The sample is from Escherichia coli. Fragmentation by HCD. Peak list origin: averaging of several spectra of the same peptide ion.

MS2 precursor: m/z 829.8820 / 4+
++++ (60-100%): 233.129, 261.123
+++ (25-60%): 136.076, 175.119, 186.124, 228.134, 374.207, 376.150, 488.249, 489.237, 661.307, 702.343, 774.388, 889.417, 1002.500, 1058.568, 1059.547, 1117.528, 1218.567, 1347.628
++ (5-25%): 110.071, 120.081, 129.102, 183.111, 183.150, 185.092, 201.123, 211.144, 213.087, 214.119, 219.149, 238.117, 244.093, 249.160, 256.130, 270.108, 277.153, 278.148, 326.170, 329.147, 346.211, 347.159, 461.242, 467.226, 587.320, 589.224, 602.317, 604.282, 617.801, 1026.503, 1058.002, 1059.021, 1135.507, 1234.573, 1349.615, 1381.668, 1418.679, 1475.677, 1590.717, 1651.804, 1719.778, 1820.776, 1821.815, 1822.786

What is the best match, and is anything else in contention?
1. PGTM[Oxidation]SPIQHGEVFVTEDGAETDLDLGHYER, good

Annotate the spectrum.
  175.119 y1
  467.226 y3
  604.282 y4
  661.307 y5
  774.388 y6
  889.417 y7
  1002.500 y8
  1117.528 y9
  1218.567 y10
  1347.628 y11
  1418.679 y12
  1475.677 y13
  1590.717 y14
  1719.778 y15
  1820.776 y16
  256.130 b3
  238.117 b3-H2O
  228.134 a3
  244.093 internal DGA
  346.211 internal VFV
  110.071 imm H
  120.081 imm F
  136.076 imm Y

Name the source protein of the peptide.
CTP synthase (pyrG, P0A7E5), residues 49 to 78.

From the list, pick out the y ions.
y1, y3, y4, y5, y6, y7, y8, y9, y10, y11, y12, y13, y14, y15 and y16.